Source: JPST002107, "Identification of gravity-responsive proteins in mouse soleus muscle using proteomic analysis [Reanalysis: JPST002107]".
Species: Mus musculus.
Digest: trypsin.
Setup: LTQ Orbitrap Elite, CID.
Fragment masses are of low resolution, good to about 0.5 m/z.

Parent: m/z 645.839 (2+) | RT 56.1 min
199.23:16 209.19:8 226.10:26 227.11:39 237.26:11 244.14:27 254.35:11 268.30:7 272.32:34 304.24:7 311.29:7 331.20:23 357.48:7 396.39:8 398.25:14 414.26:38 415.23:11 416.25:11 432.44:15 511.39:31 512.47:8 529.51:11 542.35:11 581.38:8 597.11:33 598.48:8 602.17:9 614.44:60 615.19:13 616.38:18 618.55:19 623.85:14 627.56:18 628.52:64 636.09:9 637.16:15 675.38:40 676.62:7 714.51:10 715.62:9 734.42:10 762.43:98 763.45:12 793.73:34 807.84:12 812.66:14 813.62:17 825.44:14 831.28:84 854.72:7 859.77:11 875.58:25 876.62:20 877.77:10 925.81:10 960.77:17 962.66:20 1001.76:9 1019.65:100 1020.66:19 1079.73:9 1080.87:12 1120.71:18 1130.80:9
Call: (+57.02)-LTGSLSGWTSPK, moderate
Ions assigned:
m/z 331.20: y3
m/z 432.44: y4
m/z 618.55: y5
m/z 675.38: y6
m/z 762.43: y7
m/z 875.58: y8
m/z 962.66: y9
m/z 1019.65: y10
m/z 1120.71: y11
m/z 272.32: b2
m/z 529.51: b5
m/z 616.38: b6
m/z 960.77: b9
m/z 254.35: b2-H2O
m/z 311.29: b3-H2O
m/z 398.25: b4-H2O
m/z 511.39: b5-H2O
m/z 598.48: b6-H2O
m/z 244.14: y2 or a2
m/z 637.16: parent-H2O 2+
m/z 512.47: b5-H2O isotope
m/z 763.45: y7 isotope
m/z 1020.66: y10 isotope